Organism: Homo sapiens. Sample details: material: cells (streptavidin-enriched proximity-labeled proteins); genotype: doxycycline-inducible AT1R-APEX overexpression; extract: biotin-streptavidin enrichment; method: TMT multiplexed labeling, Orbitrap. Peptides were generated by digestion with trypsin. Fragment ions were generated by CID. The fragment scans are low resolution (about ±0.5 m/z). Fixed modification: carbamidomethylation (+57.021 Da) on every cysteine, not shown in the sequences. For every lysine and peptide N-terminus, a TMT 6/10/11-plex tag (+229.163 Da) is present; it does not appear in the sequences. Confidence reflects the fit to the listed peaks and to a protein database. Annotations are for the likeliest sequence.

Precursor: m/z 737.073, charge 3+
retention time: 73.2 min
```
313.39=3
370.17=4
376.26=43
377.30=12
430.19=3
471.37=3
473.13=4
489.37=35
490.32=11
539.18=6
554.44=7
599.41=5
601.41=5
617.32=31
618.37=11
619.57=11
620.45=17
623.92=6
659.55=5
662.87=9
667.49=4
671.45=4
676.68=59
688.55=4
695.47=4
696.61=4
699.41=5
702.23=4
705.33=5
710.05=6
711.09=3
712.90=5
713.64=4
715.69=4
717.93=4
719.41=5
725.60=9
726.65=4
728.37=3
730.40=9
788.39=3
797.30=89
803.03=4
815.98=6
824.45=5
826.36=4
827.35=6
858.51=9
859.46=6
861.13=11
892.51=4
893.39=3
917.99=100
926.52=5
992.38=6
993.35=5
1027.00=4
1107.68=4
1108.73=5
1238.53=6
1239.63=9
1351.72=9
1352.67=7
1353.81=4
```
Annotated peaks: 376.26 (y1 +K); 489.37 (y2 +L); 617.32 (y3 +Q); 730.40 (y4 +L); 858.51 (y5 +Q); 992.38 (b7); 1107.68 (b8 +D); 554.44 (b8++); 1238.53 (b9 +M); 1351.72 (b10 +I); 676.68 (b10++); 797.30 (b12++ +QL); 861.13 (b13++ +Q); 471.37 (y2-H2O); 599.41 (y3-H2O); 377.30 (y1 M+1); 490.32 (y2 M+1); 618.37 (y3 M+1); 859.46 (y5 M+1); 993.35 (b7 M+1); 1352.67 (b10 M+1)
Best candidate: LCSSTDVDMIQLQLK (secure)
PTMs: only the fixed ones
Elemental formula: C89[13C]8H167N21[15N]2O30S2
Share of listed intensity explained: 54%
Cleavages seen: 8 of 14
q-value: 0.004
Protein: Dedicator of cytokinesis protein 11 (DOCK11, Q5JSL3)
Protein positions: 1932-1946
Neutral mass: 2208.197 Da
Stretches of unproven order: L1-V7